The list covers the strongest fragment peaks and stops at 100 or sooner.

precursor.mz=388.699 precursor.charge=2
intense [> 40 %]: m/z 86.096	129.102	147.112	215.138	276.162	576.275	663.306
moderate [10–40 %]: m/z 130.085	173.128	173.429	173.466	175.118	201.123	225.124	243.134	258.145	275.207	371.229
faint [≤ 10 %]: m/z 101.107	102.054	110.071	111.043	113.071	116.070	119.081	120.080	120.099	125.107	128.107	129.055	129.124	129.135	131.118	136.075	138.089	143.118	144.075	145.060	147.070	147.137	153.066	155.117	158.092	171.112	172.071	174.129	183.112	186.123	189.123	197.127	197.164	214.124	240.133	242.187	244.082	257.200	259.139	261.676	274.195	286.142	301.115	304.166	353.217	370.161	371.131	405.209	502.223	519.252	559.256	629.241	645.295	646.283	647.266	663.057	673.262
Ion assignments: 175.12 y1; 405.21 y3; 519.25 y4; 576.28 y5; 663.31 y6; 201.12 b2; 258.15 b3; 158.09 y1-NH3; 259.14 y2-NH3; 502.22 y4-NH3; 645.30 y6-H2O; 646.28 y6-NH3; 183.11 b2-H2O; 240.13 b3-H2O; 173.13 a2; 145.06 SG internal; 172.07 GN internal; 301.12 GNE internal; 86.10 Imm-L/I; 102.05 Imm-E; 174.13 a2 13C
Candidates:
1. LSGNETR (near certain, 99%)
Modifications: none
Molecular formula: C30H53N11O13
Calculated mass: 775.3824 Da
Share of listed intensity explained: 40%
Bonds covered: 5 of 6
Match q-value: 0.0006
Protein: Succinylglutamate desuccinylase/aspartoacylase family protein (HMPREF0397_1613, D5REH8)
Organism: Fusobacterium nucleatum

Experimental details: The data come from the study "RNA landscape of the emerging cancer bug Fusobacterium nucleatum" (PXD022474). The sample under study is from Fusobacterium nucleatum subsp. nucleatum ATCC 23726. Sample details: strain: ATCC 23726. The digestion used trypsin. Measured on Orbitrap Fusion (HCD).